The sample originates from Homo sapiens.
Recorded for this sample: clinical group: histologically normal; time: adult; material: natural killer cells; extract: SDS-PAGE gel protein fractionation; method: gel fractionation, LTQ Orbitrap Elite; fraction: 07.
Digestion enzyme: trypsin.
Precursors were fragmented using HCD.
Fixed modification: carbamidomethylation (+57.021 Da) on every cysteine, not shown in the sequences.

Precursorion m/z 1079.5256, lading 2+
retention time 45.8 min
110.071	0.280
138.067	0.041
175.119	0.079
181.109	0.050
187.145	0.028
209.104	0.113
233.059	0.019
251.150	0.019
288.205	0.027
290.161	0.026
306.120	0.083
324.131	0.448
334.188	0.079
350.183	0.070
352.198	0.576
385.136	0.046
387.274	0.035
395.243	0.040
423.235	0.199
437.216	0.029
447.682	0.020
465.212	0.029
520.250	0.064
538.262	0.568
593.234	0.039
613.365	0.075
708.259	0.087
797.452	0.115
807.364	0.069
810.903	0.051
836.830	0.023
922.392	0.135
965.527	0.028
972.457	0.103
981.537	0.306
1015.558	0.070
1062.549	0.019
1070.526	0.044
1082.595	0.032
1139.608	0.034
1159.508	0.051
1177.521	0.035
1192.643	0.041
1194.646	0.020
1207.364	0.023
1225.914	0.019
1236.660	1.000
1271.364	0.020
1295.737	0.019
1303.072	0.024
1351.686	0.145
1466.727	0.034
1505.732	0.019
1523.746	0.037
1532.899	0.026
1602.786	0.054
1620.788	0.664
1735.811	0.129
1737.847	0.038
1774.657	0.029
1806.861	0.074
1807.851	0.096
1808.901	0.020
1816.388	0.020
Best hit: TLHADPGDDPGTPSPSPEVIR
Est. probability: 99%
Modifications: none | Molecular formula: C92H144N26O34 | Precursor mass error: +1.3 ppm | Bond coverage: 16 of 20 | Neutral mass: 2157.037 Da | Order taken from the database: T1-L2, P13-S14, P15-S16, P17-E18
Peak labels:
1236.660,y12
1620.788,y16
352.198,b3
538.262,b5
324.131,int HAD
981.537,y9
110.071,H immonium
423.235,b4
1351.686,y13
922.392,b9
1735.811,y17
797.452,y7
209.104,int HA
972.457,y19^2+
1807.851,y18 isotope
334.188,b3-H2O
175.119,y1
613.365,y5
1806.861,y18
807.364,b8
520.250,b5-H2O
1602.786,y16-H2O
1159.508,b12-H2O
810.903,y16^2+
181.109,int HA-CO
385.136,int DPGD
1070.526,precursor-H2O^2+
395.243,a4
1523.746,y15
387.274,y3
1177.521,b12
1139.608,y11
1466.727,y14
1082.595,y10
437.216,int LHAD
187.145,a2
288.205,y2
1505.732,y15-H2O
251.150,int LH